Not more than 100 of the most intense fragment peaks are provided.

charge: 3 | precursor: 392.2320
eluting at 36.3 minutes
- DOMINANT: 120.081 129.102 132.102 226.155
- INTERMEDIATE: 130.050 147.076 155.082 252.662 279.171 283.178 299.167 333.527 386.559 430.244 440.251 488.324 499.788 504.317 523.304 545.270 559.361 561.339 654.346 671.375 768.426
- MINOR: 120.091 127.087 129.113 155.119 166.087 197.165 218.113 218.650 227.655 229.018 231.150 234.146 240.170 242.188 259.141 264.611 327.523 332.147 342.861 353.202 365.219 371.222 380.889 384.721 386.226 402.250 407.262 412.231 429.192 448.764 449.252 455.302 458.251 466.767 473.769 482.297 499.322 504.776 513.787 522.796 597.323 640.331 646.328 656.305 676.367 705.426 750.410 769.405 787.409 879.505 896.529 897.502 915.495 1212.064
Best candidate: KKLEDGPKFL (prob. 99%)
PTMs: none
Molecular formula: C55H91N13O15
Share of listed intensity explained: 58%
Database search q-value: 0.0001
Measured neutral mass: 1173.674 Da
Stretches of unproven order: L3-E4
What each peak is:
120.081,immonium F
127.087,GP-28 internal
129.102,b(2)^2+
132.102,y(1)
155.082,GP internal
226.155,PK internal
240.170,b(2)-17
242.188,KL internal
252.662,y(4)^2+
279.171,y(2)
283.178,GPK internal
299.167,b(5)-17^2+
384.721,b(7)^2+
386.226,precursor-18^3+
386.559,precursor-17^3+
407.262,y(3)
430.244,GPKF internal
440.251,b(8)-17^2+
448.764,b(8)^2+
482.297,b(4)-17
499.322,b(4)
504.317,y(4)
513.787,b(9)-17^2+
561.339,y(5)
597.323,b(5)-17
654.346,b(6)-17
671.375,b(6)
676.367,y(6)
750.410,b(7)-18
768.426,b(7)
787.409,y(7)-18
879.505,b(8)-17
896.529,b(8)

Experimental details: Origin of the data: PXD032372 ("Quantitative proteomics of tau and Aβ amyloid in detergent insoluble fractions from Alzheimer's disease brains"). Origin (species): Homo sapiens. Recorded for this sample: material: frontal cortex; clinical group: Alzheimer's disease. The protease used was Lys-N. Acquisition details: instrument Orbitrap Eclipse, fragmentation HCD.